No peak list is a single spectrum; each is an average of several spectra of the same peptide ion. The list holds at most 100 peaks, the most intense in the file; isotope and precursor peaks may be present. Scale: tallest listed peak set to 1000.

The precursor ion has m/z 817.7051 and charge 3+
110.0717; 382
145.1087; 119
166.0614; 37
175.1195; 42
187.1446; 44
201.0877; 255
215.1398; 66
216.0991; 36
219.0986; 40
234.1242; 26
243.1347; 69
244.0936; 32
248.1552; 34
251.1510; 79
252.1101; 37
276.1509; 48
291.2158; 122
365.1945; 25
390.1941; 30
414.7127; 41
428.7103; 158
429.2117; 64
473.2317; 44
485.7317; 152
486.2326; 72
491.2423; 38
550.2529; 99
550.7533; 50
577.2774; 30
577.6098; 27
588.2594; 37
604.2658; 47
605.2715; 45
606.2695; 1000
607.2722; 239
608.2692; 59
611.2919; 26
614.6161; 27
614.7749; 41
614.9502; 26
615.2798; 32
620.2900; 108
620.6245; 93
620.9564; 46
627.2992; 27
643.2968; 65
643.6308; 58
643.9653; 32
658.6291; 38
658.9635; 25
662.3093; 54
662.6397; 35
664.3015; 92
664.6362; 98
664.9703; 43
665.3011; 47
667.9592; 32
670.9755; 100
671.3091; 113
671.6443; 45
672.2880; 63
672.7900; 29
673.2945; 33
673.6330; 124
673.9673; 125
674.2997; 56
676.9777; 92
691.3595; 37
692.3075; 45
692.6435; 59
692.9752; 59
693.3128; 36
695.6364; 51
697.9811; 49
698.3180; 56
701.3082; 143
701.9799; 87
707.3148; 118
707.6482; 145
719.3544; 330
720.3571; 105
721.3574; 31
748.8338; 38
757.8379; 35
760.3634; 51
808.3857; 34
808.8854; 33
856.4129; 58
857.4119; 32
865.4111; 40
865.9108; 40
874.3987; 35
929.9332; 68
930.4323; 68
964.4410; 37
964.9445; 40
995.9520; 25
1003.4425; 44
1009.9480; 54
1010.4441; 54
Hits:
1) (+144.10)-MNTDIHNEEDK(+144.10)NEC(+57.02)TIEA [99%]
Theoretical neutral mass: 2450.0933 Da
Order taken from the database: T15-I16, E17-A18
What each peak is:
219.0986	y2
276.1509	b1
390.1941	b2
491.2423	b3
606.2695	b4
719.3544	b5
856.4129	b6
428.7103	b6(2+)
485.7317	b7(2+)
550.2529	b8(2+)
614.7749	b9(2+)
672.2880	b10(2+)
808.3857	b11(2+)
865.4111	b12(2+)
929.9332	b13(2+)
1009.9480	b14(2+)
201.0877	y2-H2O
473.2317	b3-H2O
588.2594	b4-H2O
248.1552	a1
691.3595	a5
187.1446	int. TI-CO
215.1398	int. TI
216.0991	int. NT
243.1347	int. IE
244.0936	int. NE
251.1510	int. IH
252.1101	int. HN
365.1945	int. IHN
110.0717	imm(H)
145.1087	tag ion
429.2117	b6(2+)+i
486.2326	b7(2+)+i
550.7533	b8(2+)+i
607.2722	b4+i
608.2692	b4+2i
615.2798	b9(2+)+i
672.7900	b10(2+)+i
673.2945	b10(2+)+2i
720.3571	b5+i
721.3574	b5+2i
808.8854	b11(2+)+i
857.4119	b6+i
865.9108	b12(2+)+i
930.4323	b13(2+)+i
1010.4441	b14(2+)+i

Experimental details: The sample was obtained from Plasmodium falciparum. Spectra were acquired by HCD fragmentation.